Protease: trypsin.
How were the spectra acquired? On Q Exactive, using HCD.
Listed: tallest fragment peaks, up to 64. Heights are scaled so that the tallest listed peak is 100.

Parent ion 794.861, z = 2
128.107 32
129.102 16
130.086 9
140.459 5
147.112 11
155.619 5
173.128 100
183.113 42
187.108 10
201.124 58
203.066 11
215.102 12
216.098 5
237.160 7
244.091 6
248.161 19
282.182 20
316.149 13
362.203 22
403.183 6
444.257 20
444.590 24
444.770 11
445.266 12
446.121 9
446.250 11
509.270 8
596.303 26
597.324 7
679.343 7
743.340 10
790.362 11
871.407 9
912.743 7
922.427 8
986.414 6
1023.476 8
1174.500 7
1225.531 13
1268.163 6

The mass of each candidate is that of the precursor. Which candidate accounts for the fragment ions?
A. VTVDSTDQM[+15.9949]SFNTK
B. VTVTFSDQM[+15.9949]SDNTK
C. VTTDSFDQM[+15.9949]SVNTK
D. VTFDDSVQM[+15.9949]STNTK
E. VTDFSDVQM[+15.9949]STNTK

Answer: A (VTVDSTDQM[+15.9949]SFNTK). Matched b and y ions: 10 for A, 4 for B, 4 for C, 4 for D and 5 for E.

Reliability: very high, 99%
Assignments:
129.102	y1-H2O
130.086	y1-NH3
147.112	y1
173.128	a2
183.113	b2-H2O
187.108	int VD-CO
201.124	b2
203.066	int DS
215.102	int VD
216.098	int NT
244.091	int DQ
248.161	y2
282.182	b3-H2O
316.149	int TVD
362.203	y3
403.183	int TVDS
509.270	y4
596.303	y5
679.343	y6-CH4SO
743.340	y6
871.407	y7
922.427	y8-CH4SO
986.414	y8
1023.476	y9-CH4SO
1174.500	y10
1225.531	y11-CH4SO